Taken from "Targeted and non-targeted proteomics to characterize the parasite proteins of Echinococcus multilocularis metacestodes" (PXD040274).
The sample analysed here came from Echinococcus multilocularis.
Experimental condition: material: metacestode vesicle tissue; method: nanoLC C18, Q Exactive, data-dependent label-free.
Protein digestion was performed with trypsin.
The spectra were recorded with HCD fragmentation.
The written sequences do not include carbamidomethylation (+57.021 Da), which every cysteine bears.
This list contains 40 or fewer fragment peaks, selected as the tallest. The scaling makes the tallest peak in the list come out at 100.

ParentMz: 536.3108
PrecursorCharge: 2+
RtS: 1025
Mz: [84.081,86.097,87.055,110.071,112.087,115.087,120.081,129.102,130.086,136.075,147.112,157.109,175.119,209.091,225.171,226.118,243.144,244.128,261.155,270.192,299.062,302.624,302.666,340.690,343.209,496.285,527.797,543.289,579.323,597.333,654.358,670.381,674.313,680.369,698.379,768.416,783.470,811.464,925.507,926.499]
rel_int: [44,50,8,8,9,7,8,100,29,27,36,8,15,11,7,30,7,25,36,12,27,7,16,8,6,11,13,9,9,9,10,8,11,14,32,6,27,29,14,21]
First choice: RIPETTLNK (prob. 0.99)
Calculated mass: 1070.6084 Da | Error: -1.3 ppm | Protein match: Vacuolar proton pump subunit B (EmuJ_001077900, A0A068YLI8) | Residues: 484-492 | Measured neutral mass: 1070.607 Da | Order not shown by the fragments: R1-I2, P3-E4
Peak annotations: 84.08 imm(K-NH3), 86.10 imm(L/I), 87.06 imm(N), 112.09 imm(R-NH3), 129.10 y1-H2O, 130.09 y1-NH3, 147.11 y1, 243.14 y2-H2O, 244.13 y2-NH3, 261.16 y2, 270.19 b2, 340.69 b6-H2O^2, 496.29 b4, 527.80 prec-NH3^2, 579.32 b5-H2O, 597.33 b5, 670.38 a6, 680.37 b6-H2O, 698.38 b6, 783.47 a7, 811.46 b7, 925.51 b8